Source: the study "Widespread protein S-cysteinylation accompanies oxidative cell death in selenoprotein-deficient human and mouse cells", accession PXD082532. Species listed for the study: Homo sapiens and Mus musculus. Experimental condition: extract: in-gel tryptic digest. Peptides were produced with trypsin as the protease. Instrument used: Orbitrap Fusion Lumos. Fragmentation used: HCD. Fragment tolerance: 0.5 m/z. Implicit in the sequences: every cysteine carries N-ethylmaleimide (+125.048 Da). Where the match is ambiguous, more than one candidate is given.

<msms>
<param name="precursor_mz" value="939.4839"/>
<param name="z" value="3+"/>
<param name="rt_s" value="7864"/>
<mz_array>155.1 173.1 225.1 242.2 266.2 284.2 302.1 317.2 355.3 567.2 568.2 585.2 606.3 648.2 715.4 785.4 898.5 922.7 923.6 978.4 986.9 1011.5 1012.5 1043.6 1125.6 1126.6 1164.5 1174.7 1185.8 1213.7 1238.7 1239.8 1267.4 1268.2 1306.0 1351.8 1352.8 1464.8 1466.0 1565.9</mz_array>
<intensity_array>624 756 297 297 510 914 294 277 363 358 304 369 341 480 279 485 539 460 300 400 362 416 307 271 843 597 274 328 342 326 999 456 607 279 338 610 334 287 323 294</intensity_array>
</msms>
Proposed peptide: [Acetyl]-LQADDFLQDYTLLINILHSEDLGK
Match probability: 0.35
Other candidates: none
Observed mass: 2815.430 Da
Peak labels: 266.2 -> b2-H2O, 284.2 -> b2, 317.2 -> y3, 355.3 -> b3, 567.2 -> b5-H2O, 585.2 -> b5, 648.2 -> y6, 715.4 -> b6-NH3, 785.4 -> y7, 898.5 -> y8, 922.7 -> y16²⁺, 986.9 -> y17²⁺, 1011.5 -> y9, 1012.5 -> y9+i, 1125.6 -> y10, 1126.6 -> y10+i, 1238.7 -> y11, 1239.8 -> y11+i, 1267.4 -> y22²⁺, 1351.8 -> y12, 1352.8 -> y12+i, 1464.8 -> y13, 1466.0 -> y13+i, 1565.9 -> y14